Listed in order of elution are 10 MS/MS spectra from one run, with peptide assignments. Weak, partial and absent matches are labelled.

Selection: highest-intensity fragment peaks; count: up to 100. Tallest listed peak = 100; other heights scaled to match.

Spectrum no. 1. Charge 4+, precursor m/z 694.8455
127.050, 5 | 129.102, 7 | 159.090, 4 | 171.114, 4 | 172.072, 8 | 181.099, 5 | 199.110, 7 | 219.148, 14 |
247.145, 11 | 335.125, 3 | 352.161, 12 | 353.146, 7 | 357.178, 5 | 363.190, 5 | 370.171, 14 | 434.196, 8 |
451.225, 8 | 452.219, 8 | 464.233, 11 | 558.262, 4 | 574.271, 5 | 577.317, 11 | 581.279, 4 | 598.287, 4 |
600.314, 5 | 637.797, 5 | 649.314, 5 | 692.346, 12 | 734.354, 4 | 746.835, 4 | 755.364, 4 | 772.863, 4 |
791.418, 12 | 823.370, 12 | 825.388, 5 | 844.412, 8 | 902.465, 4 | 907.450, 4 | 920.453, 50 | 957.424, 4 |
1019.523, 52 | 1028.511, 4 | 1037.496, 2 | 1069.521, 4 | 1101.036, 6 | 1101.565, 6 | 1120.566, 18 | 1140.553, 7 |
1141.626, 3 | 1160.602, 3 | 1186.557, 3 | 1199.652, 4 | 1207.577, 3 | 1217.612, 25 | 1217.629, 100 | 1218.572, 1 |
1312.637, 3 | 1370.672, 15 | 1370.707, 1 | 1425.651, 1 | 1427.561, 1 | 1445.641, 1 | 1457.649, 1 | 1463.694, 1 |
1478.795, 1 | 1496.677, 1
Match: [-17.0265]-QIHSRYVYDSRGNPTVEVDLTTDK (prob. 90%)
Peak annotations:
129.102 y1-H2O+
172.072 int. GN
363.190 y3+
370.171 int. GNPT
452.219 y8-NH3++
464.233 y4+
577.317 y5+
600.314 y11-H2O++
692.346 y6+
791.418 y7+
920.453 y8+
1019.523 y9+
1120.566 y10+
1207.577 b21++
1217.629 y11+
1370.672 b11-H2O+

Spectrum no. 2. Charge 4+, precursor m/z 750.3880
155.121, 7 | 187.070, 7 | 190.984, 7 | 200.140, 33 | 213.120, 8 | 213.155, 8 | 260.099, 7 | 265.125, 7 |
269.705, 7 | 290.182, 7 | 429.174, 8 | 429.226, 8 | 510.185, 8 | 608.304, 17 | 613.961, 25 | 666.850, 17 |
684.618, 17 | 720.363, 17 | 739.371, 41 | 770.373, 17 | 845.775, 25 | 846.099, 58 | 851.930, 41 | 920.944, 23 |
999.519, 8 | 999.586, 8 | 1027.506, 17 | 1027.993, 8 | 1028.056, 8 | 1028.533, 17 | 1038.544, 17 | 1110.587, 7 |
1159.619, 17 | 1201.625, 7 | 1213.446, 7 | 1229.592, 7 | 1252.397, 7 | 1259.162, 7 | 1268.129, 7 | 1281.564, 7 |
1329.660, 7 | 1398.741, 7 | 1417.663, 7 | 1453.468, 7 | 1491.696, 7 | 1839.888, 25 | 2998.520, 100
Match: TYAKPGDLVTIHYTGTLENGKKFDSSR (prob. 90%)
Peak annotations:
613.961 y16+++
739.371 y6+
770.373 y14++
845.775 b23+++
851.930 y15++
1027.506 y18++
1028.533 b10-H2O+
1038.544 y9+
1159.619 b11+
1259.162 b23-H2O++
1268.129 y23++
1839.888 y16+
2998.520 parent+

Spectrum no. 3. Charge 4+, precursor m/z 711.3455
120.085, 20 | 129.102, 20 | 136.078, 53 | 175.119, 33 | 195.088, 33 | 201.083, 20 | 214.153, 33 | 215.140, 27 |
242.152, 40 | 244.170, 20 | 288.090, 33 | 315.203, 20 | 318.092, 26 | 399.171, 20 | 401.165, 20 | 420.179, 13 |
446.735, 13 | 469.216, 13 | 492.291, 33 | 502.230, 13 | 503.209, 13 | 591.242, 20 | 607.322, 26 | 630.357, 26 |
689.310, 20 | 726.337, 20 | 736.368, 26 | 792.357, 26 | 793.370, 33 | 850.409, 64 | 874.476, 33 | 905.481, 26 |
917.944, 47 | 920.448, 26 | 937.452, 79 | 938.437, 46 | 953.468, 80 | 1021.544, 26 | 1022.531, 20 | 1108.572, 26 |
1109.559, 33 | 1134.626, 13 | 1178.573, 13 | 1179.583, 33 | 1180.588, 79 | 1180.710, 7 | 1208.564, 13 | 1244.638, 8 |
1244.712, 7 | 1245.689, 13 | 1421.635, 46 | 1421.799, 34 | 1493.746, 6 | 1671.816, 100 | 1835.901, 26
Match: GHFGPLNTIAVHPDGTGYASGGEDGFIR (prob. 90%)
Peak annotations:
136.078 immonium Y
175.119 y1+
195.088 b2+
215.140 int. TI
399.171 b4+
469.216 y9++
492.291 y4+
591.242 int. PDGTGY
607.322 y5+
736.368 y6+
793.370 y7+
850.409 y8+
917.944 b18++
920.448 b9-NH3+
937.452 y9+
953.468 b19++
1244.638 b12+
1671.816 b17+

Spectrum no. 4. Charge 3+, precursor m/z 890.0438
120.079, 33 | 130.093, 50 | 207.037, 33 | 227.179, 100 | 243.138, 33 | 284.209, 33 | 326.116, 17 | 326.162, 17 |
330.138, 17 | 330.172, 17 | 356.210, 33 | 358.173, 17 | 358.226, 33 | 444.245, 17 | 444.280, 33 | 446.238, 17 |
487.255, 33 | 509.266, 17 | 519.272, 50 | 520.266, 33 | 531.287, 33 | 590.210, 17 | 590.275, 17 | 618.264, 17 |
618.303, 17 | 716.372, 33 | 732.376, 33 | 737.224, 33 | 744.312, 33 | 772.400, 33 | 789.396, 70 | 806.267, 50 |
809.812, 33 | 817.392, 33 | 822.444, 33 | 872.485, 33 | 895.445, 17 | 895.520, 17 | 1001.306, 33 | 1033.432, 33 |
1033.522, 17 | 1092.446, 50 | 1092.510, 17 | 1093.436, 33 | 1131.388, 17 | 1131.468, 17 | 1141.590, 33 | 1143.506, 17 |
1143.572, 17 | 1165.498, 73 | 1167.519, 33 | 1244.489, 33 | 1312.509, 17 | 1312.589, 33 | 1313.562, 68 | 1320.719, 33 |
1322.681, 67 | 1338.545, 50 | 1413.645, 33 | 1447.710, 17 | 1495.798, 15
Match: LIEMTDGGC[+57.0215]DYTFDC[+57.0215]TGNVNVMR (prob. 90%)
Peak annotations:
120.079 immonium F
227.179 b2+
487.255 b4+
519.272 y4+
732.376 y6+
789.396 y7+
817.392 b8+
1092.446 b10+
1165.498 y10+
1312.589 y11+
1338.545 b12-H2O+
1413.645 y12+

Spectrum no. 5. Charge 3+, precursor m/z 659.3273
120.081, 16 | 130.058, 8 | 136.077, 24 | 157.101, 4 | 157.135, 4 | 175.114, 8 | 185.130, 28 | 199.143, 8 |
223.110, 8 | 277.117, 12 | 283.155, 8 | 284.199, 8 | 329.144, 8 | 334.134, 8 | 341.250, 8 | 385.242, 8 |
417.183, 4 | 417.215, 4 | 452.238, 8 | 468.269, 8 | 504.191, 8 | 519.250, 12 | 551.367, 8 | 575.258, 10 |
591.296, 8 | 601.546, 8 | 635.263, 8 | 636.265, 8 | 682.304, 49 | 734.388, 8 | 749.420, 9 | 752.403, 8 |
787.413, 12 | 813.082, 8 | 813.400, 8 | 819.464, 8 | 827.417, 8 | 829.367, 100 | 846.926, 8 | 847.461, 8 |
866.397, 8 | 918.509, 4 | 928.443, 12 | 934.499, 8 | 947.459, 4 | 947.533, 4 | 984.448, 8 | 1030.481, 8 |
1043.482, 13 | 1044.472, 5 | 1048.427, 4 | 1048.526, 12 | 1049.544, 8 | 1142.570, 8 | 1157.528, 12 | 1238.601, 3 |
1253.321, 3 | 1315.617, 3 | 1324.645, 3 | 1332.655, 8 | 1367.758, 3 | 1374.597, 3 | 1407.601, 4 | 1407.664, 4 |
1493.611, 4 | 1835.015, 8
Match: ALIAVTSYNDVFYEDGAK (prob. 90%)
Peak annotations:
120.081 immonium F
136.077 immonium Y
157.135 a2+
185.130 b2+
284.199 int. IAV
329.144 int. NDV
519.250 y5+
682.304 y6+
819.464 b8+
829.367 y7+
928.443 y8+
1043.482 y9+
1048.526 b10+
1157.528 y10+
1407.601 y12+

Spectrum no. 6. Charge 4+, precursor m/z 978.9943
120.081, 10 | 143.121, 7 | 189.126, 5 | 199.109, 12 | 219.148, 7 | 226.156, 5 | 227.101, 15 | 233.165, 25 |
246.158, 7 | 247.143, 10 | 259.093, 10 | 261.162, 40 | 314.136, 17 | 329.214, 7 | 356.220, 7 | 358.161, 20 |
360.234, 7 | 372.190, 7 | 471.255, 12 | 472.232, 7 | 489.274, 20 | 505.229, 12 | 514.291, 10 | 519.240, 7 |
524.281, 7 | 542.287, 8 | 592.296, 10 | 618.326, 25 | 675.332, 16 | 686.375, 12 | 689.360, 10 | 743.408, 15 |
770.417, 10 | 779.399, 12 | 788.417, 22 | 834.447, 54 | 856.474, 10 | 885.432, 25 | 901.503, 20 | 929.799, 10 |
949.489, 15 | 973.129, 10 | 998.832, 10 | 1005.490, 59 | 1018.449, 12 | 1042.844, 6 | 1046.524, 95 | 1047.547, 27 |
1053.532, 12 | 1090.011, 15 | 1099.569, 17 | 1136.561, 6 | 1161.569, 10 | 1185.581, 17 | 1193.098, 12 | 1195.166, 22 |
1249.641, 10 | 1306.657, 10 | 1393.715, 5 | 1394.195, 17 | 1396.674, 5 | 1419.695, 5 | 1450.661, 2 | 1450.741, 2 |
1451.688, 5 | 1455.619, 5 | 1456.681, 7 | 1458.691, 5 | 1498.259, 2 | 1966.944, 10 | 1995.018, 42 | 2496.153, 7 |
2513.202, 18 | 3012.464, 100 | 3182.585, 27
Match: IFVEELGLPESSVQNFEPKPDFGGLHPDPNLTYAR (prob. 99%)
Peak annotations:
120.081 immonium F
226.156 int. PK
233.165 a2+
246.158 y2+
259.093 int. EE
261.162 b2+
314.136 int. PES
358.161 int. VEE
360.234 b3+
471.255 b4-H2O+
489.274 b4+
505.229 int. FVEE
592.296 y10++
618.326 b5+
770.417 b7-H2O+
779.399 y14++
788.417 b7+
834.447 y7+
885.432 y16++
901.503 b8+
949.489 y8+
1046.524 y9+
1053.532 y19-H2O++
1193.098 y21++
1306.657 y23++
1393.715 y25++
1995.018 y18+
2496.153 y22-NH3+
2513.202 y22+
3012.464 y27+
3182.585 y29+

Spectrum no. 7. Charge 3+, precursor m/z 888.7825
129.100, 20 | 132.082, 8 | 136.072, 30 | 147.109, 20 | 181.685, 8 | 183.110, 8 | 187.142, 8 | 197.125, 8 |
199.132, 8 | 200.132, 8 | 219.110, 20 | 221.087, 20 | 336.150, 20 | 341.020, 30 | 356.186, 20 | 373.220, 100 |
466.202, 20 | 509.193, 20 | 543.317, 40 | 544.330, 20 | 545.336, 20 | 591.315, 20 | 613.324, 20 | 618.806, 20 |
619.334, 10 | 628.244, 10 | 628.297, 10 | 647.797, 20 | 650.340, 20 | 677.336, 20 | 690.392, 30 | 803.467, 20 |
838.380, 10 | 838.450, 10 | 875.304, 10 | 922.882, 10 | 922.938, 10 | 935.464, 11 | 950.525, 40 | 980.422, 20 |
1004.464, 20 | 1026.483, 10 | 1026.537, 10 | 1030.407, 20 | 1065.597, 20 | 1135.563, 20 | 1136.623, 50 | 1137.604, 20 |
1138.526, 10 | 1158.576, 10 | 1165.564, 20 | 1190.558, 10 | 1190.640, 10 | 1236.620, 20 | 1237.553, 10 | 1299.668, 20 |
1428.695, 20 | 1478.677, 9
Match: ATHPIATNDTLTEYDAFLFGIPTR (prob. 90%)
Peak annotations:
136.072 immonium Y
356.186 y3-NH3+
373.220 y3+
543.317 y5+
591.315 b6+
618.806 b12++
650.340 y11++
690.392 y6+
803.467 y7+
922.938 b17-NH3++
950.525 y8+
1004.464 b10-H2O+
1135.563 b11+
1136.623 y10+
1236.620 b12+
1299.668 y11+
1428.695 y12+

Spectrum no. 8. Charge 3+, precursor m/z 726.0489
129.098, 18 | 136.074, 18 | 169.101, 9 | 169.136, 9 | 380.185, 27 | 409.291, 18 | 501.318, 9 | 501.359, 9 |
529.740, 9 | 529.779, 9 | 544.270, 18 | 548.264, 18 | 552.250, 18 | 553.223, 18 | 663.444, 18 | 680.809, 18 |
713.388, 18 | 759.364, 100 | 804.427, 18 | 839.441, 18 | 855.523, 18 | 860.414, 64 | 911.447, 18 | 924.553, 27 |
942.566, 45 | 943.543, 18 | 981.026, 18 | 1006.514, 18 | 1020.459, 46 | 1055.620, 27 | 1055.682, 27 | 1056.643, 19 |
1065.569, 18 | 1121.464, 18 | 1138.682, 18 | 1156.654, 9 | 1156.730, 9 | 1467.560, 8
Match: VPVLLYLSGLTC[+57.0215]TPNNASEK (prob. 90%)
Peak annotations:
136.074 immonium Y
169.136 a2+
380.185 y7++
548.264 y5+
552.250 y10-H2O++
680.809 y13-H2O++
759.364 y7+
860.414 y8+
924.553 b9-H2O+
942.566 b9+
1138.682 b11-H2O+

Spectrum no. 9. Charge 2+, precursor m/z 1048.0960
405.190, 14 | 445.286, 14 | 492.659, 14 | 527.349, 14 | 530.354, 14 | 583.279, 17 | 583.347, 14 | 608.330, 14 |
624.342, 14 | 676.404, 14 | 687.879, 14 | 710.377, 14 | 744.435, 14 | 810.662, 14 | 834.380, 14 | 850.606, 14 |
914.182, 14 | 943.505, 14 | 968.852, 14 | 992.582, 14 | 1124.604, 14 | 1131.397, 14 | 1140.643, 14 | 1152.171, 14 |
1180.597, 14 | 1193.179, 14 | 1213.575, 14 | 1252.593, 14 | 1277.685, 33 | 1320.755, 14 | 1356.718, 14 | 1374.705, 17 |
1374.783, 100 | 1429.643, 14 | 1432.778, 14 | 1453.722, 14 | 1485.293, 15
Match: LFYLALPPSTFTVVASQLK (prob. 60%)
Peak annotations:
687.879 y13++
744.435 y14++
992.582 y9+
1277.685 y12+
1374.783 y13+
1432.778 b13-H2O+

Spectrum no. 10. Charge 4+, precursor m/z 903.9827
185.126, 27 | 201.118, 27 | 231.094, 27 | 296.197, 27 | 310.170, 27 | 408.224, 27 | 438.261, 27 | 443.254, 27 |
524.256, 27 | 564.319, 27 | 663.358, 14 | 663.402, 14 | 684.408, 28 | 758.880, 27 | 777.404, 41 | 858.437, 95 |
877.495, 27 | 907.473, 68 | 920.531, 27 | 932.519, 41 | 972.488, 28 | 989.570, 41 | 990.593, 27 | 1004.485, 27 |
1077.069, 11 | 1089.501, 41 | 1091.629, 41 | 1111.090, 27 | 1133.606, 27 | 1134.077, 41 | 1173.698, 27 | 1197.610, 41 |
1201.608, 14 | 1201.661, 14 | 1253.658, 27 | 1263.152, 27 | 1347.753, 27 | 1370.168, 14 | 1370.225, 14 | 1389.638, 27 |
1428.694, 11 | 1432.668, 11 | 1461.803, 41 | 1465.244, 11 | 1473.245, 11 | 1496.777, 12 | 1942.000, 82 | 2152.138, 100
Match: HALEIVNVLTEQNPIQVVVDAIVNSGPREDSTR (prob. 90%)
Peak annotations:
443.254 int. VLTE
564.319 b5+
758.880 y14++
907.473 y17++
989.570 b9+
1004.485 y9+
1133.606 y21++
1197.610 y22++
1201.661 b11-H2O+
1347.753 b12+
1942.000 y18+
2152.138 y20+

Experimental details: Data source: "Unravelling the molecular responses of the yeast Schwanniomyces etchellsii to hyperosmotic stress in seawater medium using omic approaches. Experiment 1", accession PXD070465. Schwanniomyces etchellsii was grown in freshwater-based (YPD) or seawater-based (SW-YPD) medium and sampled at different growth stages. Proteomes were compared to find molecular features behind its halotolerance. The sample: organism: Schwanniomyces etchellsii; strain: CECT 11406; material: yeast cells. Protease: trypsin. The experiment used TripleTOF 6600+ as its mass spectrometer.